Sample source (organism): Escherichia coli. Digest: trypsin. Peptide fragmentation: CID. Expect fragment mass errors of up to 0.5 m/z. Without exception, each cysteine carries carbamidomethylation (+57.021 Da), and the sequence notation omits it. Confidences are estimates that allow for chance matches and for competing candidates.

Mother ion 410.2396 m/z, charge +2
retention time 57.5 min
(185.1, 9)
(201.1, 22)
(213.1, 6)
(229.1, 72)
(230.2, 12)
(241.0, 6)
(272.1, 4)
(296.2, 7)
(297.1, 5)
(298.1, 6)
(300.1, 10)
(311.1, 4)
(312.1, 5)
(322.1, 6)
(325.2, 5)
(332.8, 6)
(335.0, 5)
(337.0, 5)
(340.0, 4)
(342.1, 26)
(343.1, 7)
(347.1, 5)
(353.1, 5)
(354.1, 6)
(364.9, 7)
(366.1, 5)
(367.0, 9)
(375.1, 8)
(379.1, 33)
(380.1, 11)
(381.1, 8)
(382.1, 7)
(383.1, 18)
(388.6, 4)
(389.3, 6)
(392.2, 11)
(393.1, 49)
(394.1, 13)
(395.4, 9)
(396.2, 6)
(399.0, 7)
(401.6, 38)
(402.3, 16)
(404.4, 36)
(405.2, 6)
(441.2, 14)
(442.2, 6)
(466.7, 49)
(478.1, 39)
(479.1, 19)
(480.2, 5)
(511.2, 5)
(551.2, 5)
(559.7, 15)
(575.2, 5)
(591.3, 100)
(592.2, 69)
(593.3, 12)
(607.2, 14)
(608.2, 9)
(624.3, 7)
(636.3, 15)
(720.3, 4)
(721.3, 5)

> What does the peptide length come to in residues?
Number of residues: 7.

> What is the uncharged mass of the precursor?
In daltons, 818.465, from (m/z − 1.00728) × 2.

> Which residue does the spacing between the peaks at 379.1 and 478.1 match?
That is a gap of 99.0, so it matches valine (V) (residue mass 99.1).

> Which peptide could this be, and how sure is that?
VEIVGFR
Estimated confidence: fairly confident

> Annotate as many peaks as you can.
y2	322.1
y3	379.1
y4	478.1
y5	591.3
y6	720.3
b2	229.1
b3	342.1
b4	441.2
a2	201.1
precursor-H2O^2	401.6
y3+i	380.1
b4+i	442.2

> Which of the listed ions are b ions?
b2, b3 and b4.

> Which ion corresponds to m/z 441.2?
The identity of the m/z 441.2 peak is b4: the first 4 residues (VEIV), charge 1+.